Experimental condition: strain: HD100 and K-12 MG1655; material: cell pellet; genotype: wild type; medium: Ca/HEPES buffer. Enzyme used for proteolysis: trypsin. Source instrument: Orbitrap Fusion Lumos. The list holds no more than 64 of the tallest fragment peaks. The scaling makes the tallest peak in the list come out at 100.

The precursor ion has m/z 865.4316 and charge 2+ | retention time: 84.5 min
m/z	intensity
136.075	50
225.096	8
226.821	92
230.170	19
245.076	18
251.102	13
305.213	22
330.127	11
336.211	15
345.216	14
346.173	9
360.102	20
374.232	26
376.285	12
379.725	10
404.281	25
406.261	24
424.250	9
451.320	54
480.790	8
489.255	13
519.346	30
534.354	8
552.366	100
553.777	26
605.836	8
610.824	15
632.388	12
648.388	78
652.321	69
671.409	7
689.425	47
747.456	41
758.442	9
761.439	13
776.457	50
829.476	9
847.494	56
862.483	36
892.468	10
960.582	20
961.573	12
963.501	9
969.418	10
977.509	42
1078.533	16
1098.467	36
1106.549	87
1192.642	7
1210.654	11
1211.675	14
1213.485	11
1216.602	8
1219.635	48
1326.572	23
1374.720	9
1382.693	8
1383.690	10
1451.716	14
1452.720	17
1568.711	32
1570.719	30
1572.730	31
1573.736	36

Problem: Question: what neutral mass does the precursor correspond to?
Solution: From (m/z − 1.00728) × 2 we get 1728.849 Da.

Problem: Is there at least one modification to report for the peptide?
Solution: Yes, it has a TMTpro tag on the N-terminus.

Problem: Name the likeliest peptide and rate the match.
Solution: [+304.2071]-VLDEMADQMAFR
Chance of being right: 99%

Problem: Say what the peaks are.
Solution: 652.32: y5, 969.42: y8, 1098.47: y9, 1213.49: y10, 1326.57: y11, 404.28: b1, 632.39: b3, 761.44: b4, 892.47: b5, 963.50: b6, 1078.53: b7, 376.29: a1, 305.21: tag ion
Likely interfering peptide: [+304.2071]-TIEVDDELYSYIASHTK[+304.2071] (3+), giving 451.32: y1, 519.35: b2, 552.37: y2, 648.39: b3, 689.43: y3, 747.46: b4, 776.46: y4, 847.49: y5, 862.48: b5, 977.51: b6, 1106.55: b7, 1219.64: b8, 1382.69: b9